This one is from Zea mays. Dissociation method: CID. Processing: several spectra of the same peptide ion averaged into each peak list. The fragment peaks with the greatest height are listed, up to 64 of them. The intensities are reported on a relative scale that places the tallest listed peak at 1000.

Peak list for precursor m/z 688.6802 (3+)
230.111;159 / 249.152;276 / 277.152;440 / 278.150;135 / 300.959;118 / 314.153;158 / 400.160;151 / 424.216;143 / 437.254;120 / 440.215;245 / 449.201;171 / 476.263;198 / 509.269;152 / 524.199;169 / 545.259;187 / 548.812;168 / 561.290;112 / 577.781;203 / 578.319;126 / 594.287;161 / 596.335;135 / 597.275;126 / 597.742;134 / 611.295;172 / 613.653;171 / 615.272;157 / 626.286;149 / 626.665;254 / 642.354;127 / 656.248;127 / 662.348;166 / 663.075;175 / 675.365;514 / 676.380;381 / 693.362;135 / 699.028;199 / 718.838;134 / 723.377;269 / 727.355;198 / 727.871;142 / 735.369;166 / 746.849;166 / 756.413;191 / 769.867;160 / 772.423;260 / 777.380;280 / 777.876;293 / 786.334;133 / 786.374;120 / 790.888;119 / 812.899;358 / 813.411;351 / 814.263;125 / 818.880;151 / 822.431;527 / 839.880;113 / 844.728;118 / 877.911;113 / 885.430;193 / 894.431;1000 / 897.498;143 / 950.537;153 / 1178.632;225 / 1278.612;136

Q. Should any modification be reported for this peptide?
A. Modified: yes (carbamidomethylation on C6).

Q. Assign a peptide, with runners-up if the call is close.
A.
1) YLYATC(+57.02)NDLKFPNFGIK	confident, 99%

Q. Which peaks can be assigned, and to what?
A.
249.152: a(2)
277.152: b(2)
440.215: b(3)
561.290: y(5)-NH3
578.319: y(5)
594.287: b(5)-H2O
675.365: y(6)
777.380: y(13)²⁺
777.876: y(13)²⁺ 13C
812.899: y(14)²⁺
813.411: y(14)²⁺ 13C
822.431: y(7)
885.430: y(15)-H2O²⁺
894.431: y(15)²⁺
950.537: y(8)
1178.632: y(10)

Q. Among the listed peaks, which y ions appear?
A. y5, y6, y7, y8, y10, y13, y14 and y15.